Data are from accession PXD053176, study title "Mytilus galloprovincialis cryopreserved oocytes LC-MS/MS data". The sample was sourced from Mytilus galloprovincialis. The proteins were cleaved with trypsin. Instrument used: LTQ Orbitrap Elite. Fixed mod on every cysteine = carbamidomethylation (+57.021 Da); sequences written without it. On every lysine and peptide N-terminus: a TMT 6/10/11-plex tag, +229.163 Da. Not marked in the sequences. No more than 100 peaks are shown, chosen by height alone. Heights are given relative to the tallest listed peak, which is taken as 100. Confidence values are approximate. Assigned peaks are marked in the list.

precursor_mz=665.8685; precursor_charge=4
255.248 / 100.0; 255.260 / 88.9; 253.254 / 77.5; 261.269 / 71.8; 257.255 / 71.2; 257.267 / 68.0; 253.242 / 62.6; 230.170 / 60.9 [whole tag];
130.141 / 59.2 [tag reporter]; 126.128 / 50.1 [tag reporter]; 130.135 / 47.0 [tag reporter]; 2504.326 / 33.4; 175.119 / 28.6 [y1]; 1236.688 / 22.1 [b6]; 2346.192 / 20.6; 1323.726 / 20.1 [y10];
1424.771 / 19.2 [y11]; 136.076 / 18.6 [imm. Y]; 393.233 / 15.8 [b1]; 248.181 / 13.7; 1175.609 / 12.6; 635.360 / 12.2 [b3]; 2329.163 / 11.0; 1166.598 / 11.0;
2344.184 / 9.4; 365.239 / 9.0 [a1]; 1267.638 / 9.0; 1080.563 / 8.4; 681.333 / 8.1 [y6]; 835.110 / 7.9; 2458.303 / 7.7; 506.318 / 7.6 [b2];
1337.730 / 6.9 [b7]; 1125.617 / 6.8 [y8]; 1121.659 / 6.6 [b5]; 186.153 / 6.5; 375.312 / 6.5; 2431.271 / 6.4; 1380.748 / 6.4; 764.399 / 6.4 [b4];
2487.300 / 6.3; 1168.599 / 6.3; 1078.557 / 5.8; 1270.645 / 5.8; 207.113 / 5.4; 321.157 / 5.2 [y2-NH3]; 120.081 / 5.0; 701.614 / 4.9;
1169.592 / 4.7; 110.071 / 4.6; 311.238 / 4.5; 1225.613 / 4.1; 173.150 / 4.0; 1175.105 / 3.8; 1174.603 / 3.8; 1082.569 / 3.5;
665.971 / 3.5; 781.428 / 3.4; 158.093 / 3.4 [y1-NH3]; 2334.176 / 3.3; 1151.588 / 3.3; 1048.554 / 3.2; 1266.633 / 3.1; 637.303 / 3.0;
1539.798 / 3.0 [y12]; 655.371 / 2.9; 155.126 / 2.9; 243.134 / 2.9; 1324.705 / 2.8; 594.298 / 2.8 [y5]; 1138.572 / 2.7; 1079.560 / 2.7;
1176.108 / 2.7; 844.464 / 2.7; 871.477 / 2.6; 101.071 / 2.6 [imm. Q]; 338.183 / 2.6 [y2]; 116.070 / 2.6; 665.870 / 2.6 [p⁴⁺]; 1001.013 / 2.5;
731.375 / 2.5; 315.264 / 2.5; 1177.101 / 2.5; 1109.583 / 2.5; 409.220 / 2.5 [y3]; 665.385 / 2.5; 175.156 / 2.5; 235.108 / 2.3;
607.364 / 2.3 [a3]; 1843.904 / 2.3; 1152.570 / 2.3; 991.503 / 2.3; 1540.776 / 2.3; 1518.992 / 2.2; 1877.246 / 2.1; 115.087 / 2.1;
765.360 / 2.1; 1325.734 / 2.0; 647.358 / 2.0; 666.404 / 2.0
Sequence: YLEEKDTPTSKSGQAYR
Est. probability: 0.90
PTMs: only the fixed ones | Molecular formula: C109[13C]12H193N26[15N]3O37 | Theoretical neutral mass: 2659.4426 Da | Bonds covered: 13 of 16 | Protein: Vitellogenin (MGAL_10B083961, A0A8B6F3S5) | Location: 2115-2131 | Taxon: Mytilus galloprovincialis